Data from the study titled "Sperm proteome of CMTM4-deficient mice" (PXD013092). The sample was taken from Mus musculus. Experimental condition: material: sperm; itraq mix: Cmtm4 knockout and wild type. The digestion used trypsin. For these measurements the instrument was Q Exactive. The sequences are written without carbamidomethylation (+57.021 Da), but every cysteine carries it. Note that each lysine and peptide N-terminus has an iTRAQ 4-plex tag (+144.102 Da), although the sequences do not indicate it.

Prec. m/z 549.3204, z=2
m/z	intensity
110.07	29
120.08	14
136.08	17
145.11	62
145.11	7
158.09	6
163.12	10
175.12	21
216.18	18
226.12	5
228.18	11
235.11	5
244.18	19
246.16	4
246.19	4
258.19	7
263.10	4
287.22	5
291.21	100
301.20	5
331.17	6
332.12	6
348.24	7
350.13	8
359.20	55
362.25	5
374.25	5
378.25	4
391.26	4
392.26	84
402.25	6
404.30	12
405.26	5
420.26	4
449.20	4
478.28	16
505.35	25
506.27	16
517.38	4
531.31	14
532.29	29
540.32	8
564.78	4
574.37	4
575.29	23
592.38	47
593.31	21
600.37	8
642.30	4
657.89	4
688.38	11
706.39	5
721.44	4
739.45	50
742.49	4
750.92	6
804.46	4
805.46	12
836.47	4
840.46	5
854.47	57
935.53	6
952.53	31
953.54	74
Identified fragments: 120.08 Imm-F; 145.11 whole tag; 216.18 a1; 235.11 int(FS); 244.18 b1; 263.10 int(DF); 291.21 y1; 332.12 int(DFS-H2O); 350.13 int(DFS); 359.20 b2; 374.25 y2-H2O; 392.26 y2; 478.28 a3; 505.35 y3; 506.27 b3; 540.32 p-H2O^2; 574.37 y4-H2O; 575.29 b4-H2O; 592.38 y4; 593.31 b4; 688.38 b5-H2O; 706.39 b5; 721.44 y5-H2O; 739.45 y5; 836.47 y6-H2O; 854.47 y6
Possible sequences:
1. VDFSITK [probable]
Elemental formula: C45[13C]6H84N10[15N]2O14
Share of listed intensity explained: 63%
Backbone bonds with an ion: 6 of 6
From protein: Transformer-2 protein homolog beta (Tra2b, P62996)
Residues: 191-197
Species: Mus musculus
Measured neutral mass: 1096.626 Da